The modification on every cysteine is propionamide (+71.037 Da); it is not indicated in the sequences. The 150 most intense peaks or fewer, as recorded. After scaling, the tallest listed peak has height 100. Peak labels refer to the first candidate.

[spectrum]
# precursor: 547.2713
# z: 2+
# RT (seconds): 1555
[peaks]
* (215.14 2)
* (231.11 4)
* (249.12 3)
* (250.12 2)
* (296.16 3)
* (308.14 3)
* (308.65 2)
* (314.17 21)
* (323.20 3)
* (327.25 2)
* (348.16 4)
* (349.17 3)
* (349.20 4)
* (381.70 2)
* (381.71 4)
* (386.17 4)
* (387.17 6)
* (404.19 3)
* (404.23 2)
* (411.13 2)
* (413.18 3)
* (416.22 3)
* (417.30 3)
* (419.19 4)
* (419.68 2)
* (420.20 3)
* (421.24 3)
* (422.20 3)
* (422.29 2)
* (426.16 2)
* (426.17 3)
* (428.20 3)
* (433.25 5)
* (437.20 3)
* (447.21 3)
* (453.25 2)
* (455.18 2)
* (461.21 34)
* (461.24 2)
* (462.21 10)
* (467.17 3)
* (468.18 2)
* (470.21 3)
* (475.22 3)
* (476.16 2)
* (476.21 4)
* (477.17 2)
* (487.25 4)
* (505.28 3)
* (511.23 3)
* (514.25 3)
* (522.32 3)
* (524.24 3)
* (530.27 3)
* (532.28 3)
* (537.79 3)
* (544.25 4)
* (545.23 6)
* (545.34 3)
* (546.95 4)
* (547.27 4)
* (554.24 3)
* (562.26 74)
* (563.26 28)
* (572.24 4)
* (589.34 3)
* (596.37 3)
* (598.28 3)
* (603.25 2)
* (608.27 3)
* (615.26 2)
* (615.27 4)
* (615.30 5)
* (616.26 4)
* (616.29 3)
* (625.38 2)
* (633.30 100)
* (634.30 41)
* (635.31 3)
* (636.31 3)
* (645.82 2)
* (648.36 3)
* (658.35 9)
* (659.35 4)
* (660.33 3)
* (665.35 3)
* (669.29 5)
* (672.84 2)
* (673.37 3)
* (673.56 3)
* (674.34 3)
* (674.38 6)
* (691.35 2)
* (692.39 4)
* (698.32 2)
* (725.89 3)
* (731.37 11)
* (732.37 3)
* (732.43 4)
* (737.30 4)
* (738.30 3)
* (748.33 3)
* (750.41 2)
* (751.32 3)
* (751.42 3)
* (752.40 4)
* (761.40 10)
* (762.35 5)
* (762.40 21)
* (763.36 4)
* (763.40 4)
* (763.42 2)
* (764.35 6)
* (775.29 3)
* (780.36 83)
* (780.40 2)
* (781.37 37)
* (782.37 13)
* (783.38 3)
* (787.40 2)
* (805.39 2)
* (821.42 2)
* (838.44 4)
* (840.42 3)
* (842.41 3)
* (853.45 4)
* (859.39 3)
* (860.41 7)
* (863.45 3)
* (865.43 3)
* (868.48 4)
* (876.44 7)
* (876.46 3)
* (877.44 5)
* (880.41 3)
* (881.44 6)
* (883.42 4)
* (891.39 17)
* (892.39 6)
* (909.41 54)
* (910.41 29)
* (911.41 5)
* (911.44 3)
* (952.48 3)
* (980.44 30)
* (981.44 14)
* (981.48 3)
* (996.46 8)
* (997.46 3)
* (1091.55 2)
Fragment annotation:
| m/z | ion |
|---|---|
| 404.19 | y3+ |
| 461.21 | y4+ |
| 562.26 | y5+ |
| 633.30 | y6+ |
| 780.36 | y7+ |
| 909.41 | y8+ |
| 980.44 | y9+ |
| 314.17 | b3+ |
| 461.24 | b4+ |
| 532.28 | b5+ |
| 387.17 | y3-NH3+ |
| 544.25 | y5-H2O+ |
| 545.23 | y5-NH3+ |
| 615.30 | y6-H2O+ |
| 616.26 | y6-NH3+ |
| 308.14 | y6-H2O++ |
| 762.35 | y7-H2O+ |
| 891.39 | y8-H2O+ |
| 296.16 | b3-H2O+ |
| 433.25 | a4+ |
| 547.27 | precursor++ |
| 348.16 | internal AEF |
| 419.19 | internal AEFA |
| 462.21 | y4+ isotope |
| 563.26 | y5+ isotope |
| 634.30 | y6+ isotope |
| 635.31 | y6+ 2nd isotope |
| 763.36 | y7-H2O+ isotope |
| 781.37 | y7+ isotope |
| 782.37 | y7+ 2nd isotope |
| 892.39 | y8-H2O+ isotope |
| 910.41 | y8+ isotope |
| 911.41 | y8+ 2nd isotope |
| 981.44 | y9+ isotope |
Peptide call: LAEFATGNDR
How sure: 0.99
Also possible: none in contention
Mass error: +7.4 ppm
Explained intensity: 62%
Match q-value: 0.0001
Protein match: 14-3-3 protein epsilon (YWHAE, P62258)
Protein positions: 132-141
Protein's organism: Homo sapiens
Precursor neutral mass: 1092.528 Da
Termini: one end was not made by the enzyme
Residues whose order the peaks leave open: N8-R10

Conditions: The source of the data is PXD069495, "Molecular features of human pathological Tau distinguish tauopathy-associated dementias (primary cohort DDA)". In terms of species, the sample is from Homo sapiens. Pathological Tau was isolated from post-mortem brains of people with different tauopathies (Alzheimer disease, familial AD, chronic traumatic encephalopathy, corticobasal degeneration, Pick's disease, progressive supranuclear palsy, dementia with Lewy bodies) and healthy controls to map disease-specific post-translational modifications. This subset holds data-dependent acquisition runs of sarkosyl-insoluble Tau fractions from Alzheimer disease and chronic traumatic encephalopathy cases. Sample details: material: cerebral cortex; clinical group: Alzheimer disease; extract: sarkosyl-insoluble fraction. Digestion was done with trypsin. Analysis was carried out on timsTOF Pro.